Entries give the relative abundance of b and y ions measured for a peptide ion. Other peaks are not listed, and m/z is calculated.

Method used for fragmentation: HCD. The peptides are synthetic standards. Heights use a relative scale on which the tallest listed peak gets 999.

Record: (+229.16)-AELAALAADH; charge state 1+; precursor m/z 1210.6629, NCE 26
156.077 10 y1
271.104 20 y2
301.207 10 b1
342.141 10 y3
413.178 30 y4
430.250 50 b2
526.262 40 y5
543.334 90 b3
597.299 50 y6
614.371 190 b4
668.336 60 y7
685.408 380 b5
781.420 60 y8
798.492 539 b6
869.529 549 b7
910.463 40 y9
940.567 400 b8
1055.593 999 b9

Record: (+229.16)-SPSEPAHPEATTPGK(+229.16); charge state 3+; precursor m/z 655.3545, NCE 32
317.202 90 b1
376.276 60 y1
402.245 20 y6 2+
433.297 40 y2
468.243 430 b7 2+
515.293 410 y8 2+
516.769 20 b8 2+
530.350 999 y3
581.291 290 b9 2+
583.822 100 y9 2+
616.809 200 b10 2+
630.330 320 b4
631.398 190 y4
667.333 110 b11 2+
667.867 150 y11 2+
717.857 140 b12 2+
727.382 30 b5
732.445 220 y5
798.419 679 b6
803.482 180 y6
824.431 70 y14 2+
932.525 70 y7
935.478 549 b7
1029.578 569 y8

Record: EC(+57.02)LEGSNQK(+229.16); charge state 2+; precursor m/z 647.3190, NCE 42
290.081 884 b2
376.276 953 y1
403.165 184 b3
504.334 436 y2
618.377 413 y3
705.409 344 y4
762.431 999 y5
891.473 448 y6
1004.557 138 y7

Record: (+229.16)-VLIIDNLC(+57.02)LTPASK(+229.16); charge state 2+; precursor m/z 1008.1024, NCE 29
329.239 310 b1
376.276 140 y1
442.323 360 b2
463.308 120 y2
555.407 519 b3
631.398 999 y4
668.491 330 b4
732.445 310 y5
783.518 639 b5
843.987 20 y13 2+
845.529 170 y6
897.561 180 b6
1005.560 400 y7
1010.645 290 b7
1118.644 140 y8
1170.675 140 b8
1232.687 460 y9
1283.760 180 b9
1347.714 270 y10
1384.807 430 b10
1460.798 270 y11
1552.897 20 b12
1573.882 150 y12
1686.966 170 y13

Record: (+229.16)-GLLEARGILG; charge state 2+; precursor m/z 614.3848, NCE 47
189.123 250 y2
287.192 549 b1
400.276 849 b2
435.274 170 b6 2+
463.785 90 b7 2+
513.360 739 b3
515.330 80 y5
586.367 659 y6
642.402 999 b4
713.440 300 b5
715.410 110 y7
828.494 100 y8
941.578 50 y9

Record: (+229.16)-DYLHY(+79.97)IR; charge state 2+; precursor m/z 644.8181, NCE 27
175.119 999 y1
288.203 150 y2
345.197 949 b1
379.705 100 b4 2+
501.220 310 b5 2+
508.260 250 b2
531.233 260 y3
557.762 200 b6 2+
621.345 290 b3
668.292 290 y4
758.403 170 b4
781.376 170 y5
944.439 380 y6
1001.433 110 b5
1114.517 260 b6

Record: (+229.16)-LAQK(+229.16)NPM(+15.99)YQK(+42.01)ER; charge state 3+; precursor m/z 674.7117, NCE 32
175.119 420 y1
304.162 40 y2
343.254 240 b1
414.291 120 b2
450.308 320 b4 2+
474.267 60 y3
505.242 130 y7 2+
507.329 999 b5 2+
542.350 120 b3
555.855 90 b6 2+
602.326 70 y4
629.373 220 b7 2+
710.905 130 b8 2+
740.893 40 y9 2+
765.389 140 y5
774.934 100 b9 2+
804.922 70 y10 2+
840.440 140 y11 2+
859.987 40 b10 2+
924.508 130 b11 2+
1009.477 110 y7
1013.651 80 b5
1123.520 30 y8

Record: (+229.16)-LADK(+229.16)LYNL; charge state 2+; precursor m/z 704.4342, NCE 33
246.145 50 y2
343.254 320 b1
414.291 130 b2
443.792 260 b4 2+
500.334 529 b5 2+
529.318 669 b3
581.865 789 b6 2+
638.887 999 b7 2+
879.550 450 y5
886.576 20 b4
994.577 120 y6
999.660 30 b5
1065.614 280 y7
1162.724 20 b6

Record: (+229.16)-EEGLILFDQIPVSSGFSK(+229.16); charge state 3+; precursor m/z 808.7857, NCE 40
359.213 90 b1
376.276 470 y1
463.308 290 y2
488.255 90 b2
519.295 20 y8 2+
545.277 140 b3
610.376 110 y3
658.361 679 b4
667.398 180 y4
754.430 120 y5
771.445 999 b5
841.462 370 y6
884.529 509 b6
940.530 80 y7
1031.597 80 b7
1037.583 569 y8
1146.624 260 b8
1274.683 130 b9
1387.767 20 b10

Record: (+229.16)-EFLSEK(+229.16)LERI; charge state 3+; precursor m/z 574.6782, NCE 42
132.102 160 y1
288.203 430 y2
359.213 599 b1
417.246 130 y3
444.297 200 y5 2+
506.281 689 b2
530.330 140 y4
552.335 210 y7 2+
596.853 999 b6 2+
608.877 90 y8 2+
619.365 500 b3
653.395 410 b7 2+
682.411 290 y9 2+
706.397 260 b4
717.916 729 b8 2+
835.440 300 b5
1103.662 120 y7

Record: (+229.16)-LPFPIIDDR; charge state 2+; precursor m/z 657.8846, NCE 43
175.119 709 y1
290.146 999 y2
343.254 559 b1
364.701 30 y6 2+
405.173 60 y3
440.307 70 b2
518.257 50 y4
587.375 270 b3
631.341 20 y5
684.428 10 b4
728.394 150 y6
797.512 40 b5
875.462 30 y7
972.515 350 y8
1025.623 20 b7

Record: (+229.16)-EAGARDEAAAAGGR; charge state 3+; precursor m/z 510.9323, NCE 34
175.119 310 y1
289.162 170 y3
357.708 370 b5 2+
359.213 250 b1
360.199 270 y4
415.222 609 b6 2+
431.236 470 y5
479.743 619 b7 2+
487.271 170 b3
502.273 500 y6
515.262 130 b8 2+
550.780 400 b9 2+
551.273 210 y12 2+
558.308 270 b4
573.310 639 y7
586.299 689 b10 2+
586.792 999 y13 2+
621.817 619 b11 2+
650.328 559 b12 2+
678.839 759 b13 2+
702.353 290 y8
817.380 280 y9

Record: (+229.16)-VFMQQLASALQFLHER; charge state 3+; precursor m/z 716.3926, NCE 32
175.119 100 y1
221.114 20 y3 2+
304.162 100 y2
329.239 60 b1
351.190 30 y5 2+
415.219 50 y6 2+
441.220 240 y3
471.761 100 y7 2+
476.307 350 b2
507.280 60 y8 2+
550.796 130 y9 2+
554.305 220 y4
586.315 100 y10 2+
607.348 579 b3
642.857 40 y11 2+
701.373 390 y5
735.406 569 b4
829.432 549 y6
863.465 999 b5
922.508 20 b14 2+
942.516 450 y7
976.549 190 b6
987.029 20 b15 2+
1013.553 290 y8
1047.586 130 b7
1100.585 719 y9
1134.618 70 b8
1171.622 619 y10
1205.655 80 b9
1284.706 160 y11
1318.739 50 b10
1412.765 30 y12